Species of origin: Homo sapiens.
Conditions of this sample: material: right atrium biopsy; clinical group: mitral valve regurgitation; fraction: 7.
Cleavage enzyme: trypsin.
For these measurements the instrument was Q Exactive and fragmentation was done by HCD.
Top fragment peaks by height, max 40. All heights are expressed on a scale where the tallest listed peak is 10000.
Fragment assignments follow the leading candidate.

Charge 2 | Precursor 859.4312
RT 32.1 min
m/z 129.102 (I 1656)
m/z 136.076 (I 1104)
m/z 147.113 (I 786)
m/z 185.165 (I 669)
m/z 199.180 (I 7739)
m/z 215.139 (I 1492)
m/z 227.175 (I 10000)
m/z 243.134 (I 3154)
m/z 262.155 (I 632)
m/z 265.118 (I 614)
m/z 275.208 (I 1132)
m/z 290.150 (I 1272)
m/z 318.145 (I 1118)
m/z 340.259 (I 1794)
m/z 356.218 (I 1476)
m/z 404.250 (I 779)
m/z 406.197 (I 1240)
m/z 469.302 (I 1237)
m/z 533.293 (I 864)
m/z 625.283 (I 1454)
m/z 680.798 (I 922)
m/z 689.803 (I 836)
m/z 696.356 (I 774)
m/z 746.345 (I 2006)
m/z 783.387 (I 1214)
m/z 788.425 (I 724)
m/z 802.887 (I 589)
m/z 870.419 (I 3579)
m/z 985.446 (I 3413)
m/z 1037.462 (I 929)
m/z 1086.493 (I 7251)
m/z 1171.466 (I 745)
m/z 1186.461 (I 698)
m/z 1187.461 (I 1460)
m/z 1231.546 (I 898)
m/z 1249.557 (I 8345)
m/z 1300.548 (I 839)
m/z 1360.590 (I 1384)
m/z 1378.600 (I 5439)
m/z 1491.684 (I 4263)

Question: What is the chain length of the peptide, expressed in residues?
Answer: 14 residues in total.

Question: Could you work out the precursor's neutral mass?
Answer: With 1.00728 as the proton mass, (m/z − 1.00728) × 2 = 1716.848 Da.

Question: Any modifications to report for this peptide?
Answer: No, there is none to report.

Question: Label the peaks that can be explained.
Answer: 129.102 (y1-H2O+); 136.076 (immonium Y); 147.113 (y1+); 199.180 (a2+); 215.139 (internal LE-CO); 227.175 (b2+); 243.134 (internal LE); 265.118 (internal YT); 275.208 (y2+); 340.259 (b3+); 356.218 (internal LLE); 404.250 (y3+); 406.197 (internal LEY); 469.302 (b4+); 533.293 (y4+); 625.283 (y10++); 680.798 (y11-H2O++); 689.803 (y11++); 696.356 (y5+); 746.345 (y12++); 783.387 (y6+); 802.887 (y13++); 870.419 (y7+); 985.446 (y8+); 1086.493 (y9+); 1231.546 (y10-H2O+); 1249.557 (y10+); 1360.590 (y11-H2O+); 1378.600 (y11+); 1491.684 (y12+)

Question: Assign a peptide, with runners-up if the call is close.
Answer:
1. LLLEYTDSSYEEKK (99%)

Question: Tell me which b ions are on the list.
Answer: b2, b3 and b4.

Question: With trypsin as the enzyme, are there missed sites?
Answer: 1 skipped, after K13.

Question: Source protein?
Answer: Glutathione S-transferase Mu 4 (GSTM4, Q03013), residues 19 to 32; number of other genes with the same peptide: 2.